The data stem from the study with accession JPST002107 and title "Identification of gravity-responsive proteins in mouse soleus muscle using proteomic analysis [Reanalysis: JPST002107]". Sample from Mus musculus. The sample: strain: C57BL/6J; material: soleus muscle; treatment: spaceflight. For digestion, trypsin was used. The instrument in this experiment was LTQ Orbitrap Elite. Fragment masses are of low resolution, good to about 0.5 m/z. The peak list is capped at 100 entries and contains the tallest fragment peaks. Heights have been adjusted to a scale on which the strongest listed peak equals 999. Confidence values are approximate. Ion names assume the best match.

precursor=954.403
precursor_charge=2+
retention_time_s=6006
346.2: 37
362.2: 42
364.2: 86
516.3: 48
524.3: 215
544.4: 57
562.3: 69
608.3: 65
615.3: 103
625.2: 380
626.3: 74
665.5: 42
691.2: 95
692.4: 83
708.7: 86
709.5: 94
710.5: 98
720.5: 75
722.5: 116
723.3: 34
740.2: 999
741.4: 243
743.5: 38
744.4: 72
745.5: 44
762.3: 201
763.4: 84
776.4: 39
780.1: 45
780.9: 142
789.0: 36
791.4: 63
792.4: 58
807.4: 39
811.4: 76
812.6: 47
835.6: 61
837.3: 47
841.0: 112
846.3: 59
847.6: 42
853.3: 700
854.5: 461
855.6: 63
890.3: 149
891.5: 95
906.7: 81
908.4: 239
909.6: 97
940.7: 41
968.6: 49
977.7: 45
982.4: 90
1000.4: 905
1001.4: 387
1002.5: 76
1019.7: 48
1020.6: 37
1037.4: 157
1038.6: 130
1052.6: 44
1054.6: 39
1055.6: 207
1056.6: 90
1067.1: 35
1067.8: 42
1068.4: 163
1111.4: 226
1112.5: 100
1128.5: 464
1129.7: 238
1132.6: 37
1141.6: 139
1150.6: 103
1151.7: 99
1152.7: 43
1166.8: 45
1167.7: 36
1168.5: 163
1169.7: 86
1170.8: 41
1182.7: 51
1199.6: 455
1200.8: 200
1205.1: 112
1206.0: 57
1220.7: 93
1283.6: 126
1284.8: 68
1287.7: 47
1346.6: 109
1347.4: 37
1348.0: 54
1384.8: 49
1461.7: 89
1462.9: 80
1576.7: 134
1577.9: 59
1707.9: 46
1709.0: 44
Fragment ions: no ion series assigned
Interpretation: unidentified
Precursor neutral mass: 1906.791 Da